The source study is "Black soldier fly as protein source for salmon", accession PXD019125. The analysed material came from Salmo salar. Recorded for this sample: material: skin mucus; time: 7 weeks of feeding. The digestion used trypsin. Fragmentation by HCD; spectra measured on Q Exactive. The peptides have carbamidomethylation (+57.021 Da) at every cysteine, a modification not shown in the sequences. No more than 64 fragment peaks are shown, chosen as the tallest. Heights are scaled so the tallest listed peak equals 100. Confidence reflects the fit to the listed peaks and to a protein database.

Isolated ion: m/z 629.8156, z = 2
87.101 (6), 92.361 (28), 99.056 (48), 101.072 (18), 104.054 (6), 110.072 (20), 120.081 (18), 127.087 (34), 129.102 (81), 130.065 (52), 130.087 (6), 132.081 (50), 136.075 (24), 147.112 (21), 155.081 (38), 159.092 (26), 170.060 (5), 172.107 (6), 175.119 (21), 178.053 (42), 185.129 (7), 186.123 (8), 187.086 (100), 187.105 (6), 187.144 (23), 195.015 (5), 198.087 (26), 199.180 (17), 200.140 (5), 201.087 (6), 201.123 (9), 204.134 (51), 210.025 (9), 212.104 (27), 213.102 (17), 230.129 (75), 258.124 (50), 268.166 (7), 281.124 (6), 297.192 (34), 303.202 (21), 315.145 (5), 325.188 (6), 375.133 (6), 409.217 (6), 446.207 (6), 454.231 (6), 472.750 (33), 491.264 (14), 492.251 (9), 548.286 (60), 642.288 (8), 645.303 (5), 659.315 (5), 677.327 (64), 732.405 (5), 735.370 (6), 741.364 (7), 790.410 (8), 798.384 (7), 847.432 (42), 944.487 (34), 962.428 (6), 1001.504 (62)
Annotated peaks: y1 +K 147.112, y2 +G 204.134, y3 +V 303.202, y5 +GM 491.264, y6 +G 548.286, y7 +E 677.327, y8 +L 790.410, y9 +G 847.432, y10 +P 944.487, y10²⁺ 472.750, y11 +G 1001.504, b2 +AW 258.124, b3 +G 315.145, y1-H2O 129.102, y1-NH3 130.087, y2-H2O 186.123, y2-NH3 187.105, y7-H2O 659.315, y11-H2O²⁺ 492.251, a2 230.129, internal-GP-CO 127.087, internal-GP 155.081, internal-GPG 212.104, internal-PGL 268.166, internal-GPGL 325.188, internal-EGGM 375.133, internal-PGLEG 454.231, imm(M) 104.054, imm(W) 159.092
Leading candidate: AWGPGLEGGMVGK, probability 99%
Mods: none
Elemental formula: C56H87N15O16S
Error: -0.8 ppm
Order taken from the database: A1-W2, G9-M10